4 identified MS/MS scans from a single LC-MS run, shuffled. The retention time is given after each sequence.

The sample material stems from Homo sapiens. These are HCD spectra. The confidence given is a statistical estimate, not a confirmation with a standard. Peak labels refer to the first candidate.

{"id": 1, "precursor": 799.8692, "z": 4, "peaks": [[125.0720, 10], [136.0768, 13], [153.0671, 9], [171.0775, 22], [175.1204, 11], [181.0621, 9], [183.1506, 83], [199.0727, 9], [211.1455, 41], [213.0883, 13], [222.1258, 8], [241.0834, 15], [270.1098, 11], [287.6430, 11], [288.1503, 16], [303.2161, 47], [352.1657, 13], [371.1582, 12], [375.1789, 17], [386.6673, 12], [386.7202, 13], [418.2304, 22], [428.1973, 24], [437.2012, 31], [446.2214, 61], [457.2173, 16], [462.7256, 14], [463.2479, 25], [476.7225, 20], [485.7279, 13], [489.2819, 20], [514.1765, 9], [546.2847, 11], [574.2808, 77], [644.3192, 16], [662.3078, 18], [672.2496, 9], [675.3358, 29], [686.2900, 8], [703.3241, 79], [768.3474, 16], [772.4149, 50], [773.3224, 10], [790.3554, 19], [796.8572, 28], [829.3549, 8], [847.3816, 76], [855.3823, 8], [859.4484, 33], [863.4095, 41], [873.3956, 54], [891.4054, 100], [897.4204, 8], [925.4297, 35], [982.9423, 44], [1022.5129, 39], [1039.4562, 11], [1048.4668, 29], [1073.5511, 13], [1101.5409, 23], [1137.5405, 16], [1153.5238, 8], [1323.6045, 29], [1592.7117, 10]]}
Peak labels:
  303.2161 y2 +RK
  489.2819 y4 +AD
  772.4149 y6 +PW
  859.4484 y7 +S
  1022.5129 y8 +Y
  1137.5405 y9 +D
  1323.6045 y11 +GE
  662.3078 y11^2
  768.3474 y13^2 +PD
  1592.7117 y14 +G
  796.8572 y14^2
  847.3816 y15^2 +T
  925.4297 y17^2 +GV
  982.9423 y18^2 +N[Deamidated]
  1048.4668 y19^2 +M
  1153.5238 y21^2 +PI
  288.1503 b2 +RM
  446.2214 b4 +SA
  574.2808 b5 +Q
  287.6430 b5^2
  703.3241 b6 +E
  352.1657 b6^2
  790.3554 b7 +S
  891.4054 b8 +T
  1101.5409 b10 +PI
  1039.4562 y19-H2O^2
  873.3956 b8-H2O
  437.2012 b8-H2O^2
  485.7279 b9-H2O^2
  546.2847 a5
  863.4095 a8
  1073.5511 a10
  183.1506 PI-CO internal
  211.1455 PI internal
  213.0883 PD internal
  270.1098 GPD internal
  371.1582 TGPD internal
  457.2173 PIMN[Deamidated] internal
  136.0768 imm Y
Suggested sequence: RMSAQESTPIMN[Deamidated]GVTGPDGEDYSPWADRK [99%]
Retention time: 34.9 min

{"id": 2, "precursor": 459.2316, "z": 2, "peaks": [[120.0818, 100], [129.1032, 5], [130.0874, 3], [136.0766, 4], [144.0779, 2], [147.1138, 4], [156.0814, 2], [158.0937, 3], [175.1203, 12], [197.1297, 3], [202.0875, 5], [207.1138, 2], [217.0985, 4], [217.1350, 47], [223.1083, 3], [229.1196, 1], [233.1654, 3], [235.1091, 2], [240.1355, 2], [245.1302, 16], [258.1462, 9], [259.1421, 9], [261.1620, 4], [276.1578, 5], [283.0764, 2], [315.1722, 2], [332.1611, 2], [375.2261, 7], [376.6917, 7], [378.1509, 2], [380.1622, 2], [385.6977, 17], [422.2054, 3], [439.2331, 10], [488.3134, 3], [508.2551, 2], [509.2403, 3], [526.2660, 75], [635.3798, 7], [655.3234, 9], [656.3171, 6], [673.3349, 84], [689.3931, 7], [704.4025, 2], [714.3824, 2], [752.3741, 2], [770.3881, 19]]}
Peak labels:
  175.1203 y1 +R
  439.2331 y3 +YT
  526.2660 y4 +S
  673.3349 y5 +F
  770.3881 y6 +P
  385.6977 y6^2
  245.1302 b2 +FP
  158.0937 y1-NH3
  259.1421 y2-NH3
  422.2054 y3-NH3
  508.2551 y4-H2O
  509.2403 y4-NH3
  655.3234 y5-H2O
  752.3741 y6-H2O
  376.6917 y6-H2O^2
  217.1350 a2
  207.1138 FS-CO internal
  217.0985 FS-H2O internal
  235.1091 FS internal
  332.1611 PFS internal
  120.0818 imm F
  136.0766 imm Y
Suggested sequence: FPFSYTR [99%]
Retention time: 44.6 min

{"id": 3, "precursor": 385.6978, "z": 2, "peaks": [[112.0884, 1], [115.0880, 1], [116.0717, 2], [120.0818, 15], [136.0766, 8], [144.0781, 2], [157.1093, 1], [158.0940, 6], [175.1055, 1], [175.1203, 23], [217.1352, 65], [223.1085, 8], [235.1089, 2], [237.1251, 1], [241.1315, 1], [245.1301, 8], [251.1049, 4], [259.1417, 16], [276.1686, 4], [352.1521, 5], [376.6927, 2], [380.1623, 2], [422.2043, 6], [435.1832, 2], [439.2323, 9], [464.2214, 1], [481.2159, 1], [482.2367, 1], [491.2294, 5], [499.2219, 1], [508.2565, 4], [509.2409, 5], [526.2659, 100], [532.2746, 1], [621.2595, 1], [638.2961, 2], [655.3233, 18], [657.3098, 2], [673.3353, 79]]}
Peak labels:
  175.1203 y1 +R
  276.1686 y2 +T
  439.2323 y3 +Y
  526.2659 y4 +S
  673.3353 y5 +F
  245.1301 b2 +PF
  157.1093 y1-H2O
  158.0940 y1-NH3
  259.1417 y2-NH3
  422.2043 y3-NH3
  508.2565 y4-H2O
  509.2409 y4-NH3
  655.3233 y5-H2O
  217.1352 a2
  376.6927 p-H2O^2
  223.1085 SY-CO internal
  235.1089 FS internal
  251.1049 SY internal
  352.1521 SYT internal
  499.2219 FSYT internal
  112.0884 imm R-NH3
  120.0818 imm F
  136.0766 imm Y
Suggested sequence: PFSYTR [99%]
Retention time: 44.4 min

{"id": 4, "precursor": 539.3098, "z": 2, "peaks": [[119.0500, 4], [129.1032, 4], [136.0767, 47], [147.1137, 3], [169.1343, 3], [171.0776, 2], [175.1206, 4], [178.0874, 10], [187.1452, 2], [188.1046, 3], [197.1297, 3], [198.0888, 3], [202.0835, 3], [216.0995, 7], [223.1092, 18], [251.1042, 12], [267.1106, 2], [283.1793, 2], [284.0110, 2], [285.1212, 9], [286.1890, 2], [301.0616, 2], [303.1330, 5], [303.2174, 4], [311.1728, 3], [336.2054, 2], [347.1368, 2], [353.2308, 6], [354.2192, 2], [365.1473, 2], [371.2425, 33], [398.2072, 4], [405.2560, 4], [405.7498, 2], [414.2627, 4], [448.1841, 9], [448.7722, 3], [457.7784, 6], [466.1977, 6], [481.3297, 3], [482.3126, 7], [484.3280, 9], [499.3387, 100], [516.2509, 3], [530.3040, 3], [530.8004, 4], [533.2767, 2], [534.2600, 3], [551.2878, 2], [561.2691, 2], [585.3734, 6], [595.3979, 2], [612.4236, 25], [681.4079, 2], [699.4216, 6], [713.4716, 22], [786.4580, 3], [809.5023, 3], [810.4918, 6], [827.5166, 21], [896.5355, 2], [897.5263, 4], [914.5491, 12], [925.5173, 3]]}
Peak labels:
  147.1137 y1 +K
  303.2174 y2 +R
  499.3387 y4 +PV
  612.4236 y5 +L
  713.4716 y6 +T
  827.5166 y7 +N
  414.2627 y7^2
  914.5491 y8 +S
  457.7784 y8^2
  251.1042 b2 +YS
  365.1473 b3 +N
  466.1977 b4 +T
  129.1032 y1-H2O
  286.1890 y2-NH3
  481.3297 y4-H2O
  482.3126 y4-NH3
  595.3979 y5-NH3
  809.5023 y7-H2O
  810.4918 y7-NH3
  405.2560 y7-H2O^2
  405.7498 y7-NH3^2
  896.5355 y8-H2O
  897.5263 y8-NH3
  448.7722 y8-H2O^2
  347.1368 b3-H2O
  448.1841 b4-H2O
  561.2691 b5-H2O
  223.1092 a2
  530.3040 p-H2O^2
  530.8004 p-NH3^2
  169.1343 PV-CO internal
  188.1046 NT-CO internal
  197.1297 PV internal
  198.0888 NT-H2O internal
  202.0835 SN internal
  216.0995 NT internal
  285.1212 SNT-H2O internal
  303.1330 SNT internal
  353.2308 PVR internal
  136.0767 imm Y
Suggested sequence: YSNTLPVRK [99%]
Retention time: 25.1 min